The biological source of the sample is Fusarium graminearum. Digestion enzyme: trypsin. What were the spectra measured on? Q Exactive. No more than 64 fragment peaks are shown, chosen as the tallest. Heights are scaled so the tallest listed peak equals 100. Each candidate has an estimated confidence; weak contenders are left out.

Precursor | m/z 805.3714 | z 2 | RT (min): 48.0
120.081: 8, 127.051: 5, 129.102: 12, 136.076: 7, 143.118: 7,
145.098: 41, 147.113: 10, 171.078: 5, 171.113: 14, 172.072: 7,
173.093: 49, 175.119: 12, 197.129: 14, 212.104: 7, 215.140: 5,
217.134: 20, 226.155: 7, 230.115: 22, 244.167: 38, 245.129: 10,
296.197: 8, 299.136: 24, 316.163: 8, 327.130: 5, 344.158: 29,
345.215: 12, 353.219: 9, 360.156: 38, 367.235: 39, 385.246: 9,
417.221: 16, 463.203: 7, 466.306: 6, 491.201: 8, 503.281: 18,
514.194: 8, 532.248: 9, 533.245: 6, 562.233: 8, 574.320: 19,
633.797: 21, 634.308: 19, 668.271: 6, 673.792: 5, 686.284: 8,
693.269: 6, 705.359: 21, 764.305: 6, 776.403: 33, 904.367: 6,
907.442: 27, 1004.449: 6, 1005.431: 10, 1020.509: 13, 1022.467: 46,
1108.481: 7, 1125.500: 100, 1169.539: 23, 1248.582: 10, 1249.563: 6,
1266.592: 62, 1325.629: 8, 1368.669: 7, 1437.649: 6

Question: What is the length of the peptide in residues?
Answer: Length: 16 residues.

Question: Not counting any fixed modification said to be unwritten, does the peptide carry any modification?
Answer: Modifications to report: none.

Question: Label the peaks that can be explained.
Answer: 1266.592 is y12; 173.093 is b2; 1022.467 is y10; 145.098 is a2; 244.167 is y2; 360.156 is int(PFD); 776.403 is y8; 344.158 is b4; 907.442 is y9; 1169.539 is y11; 230.115 is b3; 705.359 is y7; 633.797 is y12^2; 217.134 is int(PF-CO); 574.320 is y6; 503.281 is y5; 129.102 is y1-H2O; 345.215 is y3; 147.113 is y1; 1248.582 is y12-H2O; 1005.431 is y10-NH3; 245.129 is int(PF); 120.081 is imm F; 316.163 is a4; 686.284 is b7-NH3; 491.201 is int(PFDM); 562.233 is int(PFDMA); 172.072 is int(GN); 212.104 is b3-H2O; 226.155 is y2-H2O; 1437.649 is y14; 1004.449 is y10-H2O; 1249.563 is y12-NH3; 327.130 is b4-NH3

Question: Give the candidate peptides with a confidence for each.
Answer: TAGNPFDMAMASATPK
Confidence: high